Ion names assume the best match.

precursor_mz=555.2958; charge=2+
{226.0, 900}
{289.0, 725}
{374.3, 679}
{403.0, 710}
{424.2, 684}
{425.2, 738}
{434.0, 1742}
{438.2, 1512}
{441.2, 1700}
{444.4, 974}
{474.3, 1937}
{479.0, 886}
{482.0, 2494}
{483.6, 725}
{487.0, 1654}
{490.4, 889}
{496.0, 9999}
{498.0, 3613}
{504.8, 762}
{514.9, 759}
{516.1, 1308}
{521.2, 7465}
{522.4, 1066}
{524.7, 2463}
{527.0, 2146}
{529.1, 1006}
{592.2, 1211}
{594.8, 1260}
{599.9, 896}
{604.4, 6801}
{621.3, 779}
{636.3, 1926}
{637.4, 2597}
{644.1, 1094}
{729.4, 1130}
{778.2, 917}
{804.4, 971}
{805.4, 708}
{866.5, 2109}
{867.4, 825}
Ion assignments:
- y4, 474.3
- y6, 729.4
- y7, 866.5
- y7^2, 434.0
- y8^2, 498.0
- b5, 636.3
- b7, 804.4
- b7^2, 403.0
- b8^2, 496.0
- b2-H2O, 226.0
- y7 iso1, 867.4
Peptide: DKHRVPAWT
Estimated confidence: secure
Alternative assignments: none close
Modifications: none | Chemical formula: C50H76N16O13 | Theoretical neutral mass: 1108.5778 Da | Precursor error: -0.7 ppm | Matched intensity: 36% | Backbone bonds with an ion: 6 of 8 | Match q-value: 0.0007 | Protein's organism: Schizosaccharomyces pombe | Order not fixed by the main ion series: R4-V5, P6-A7

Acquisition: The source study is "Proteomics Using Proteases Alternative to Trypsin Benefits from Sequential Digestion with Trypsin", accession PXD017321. Species: Schizosaccharomyces pombe OY26. Experimental condition: strain: oy26; material: whole cell lysate; extract: in-gel digest with AspN. Digest: Asp-N. Instrument: LTQ Orbitrap Elite; fragmentation: CID. Fragments were measured at unit resolution, so match them within 0.5 m/z.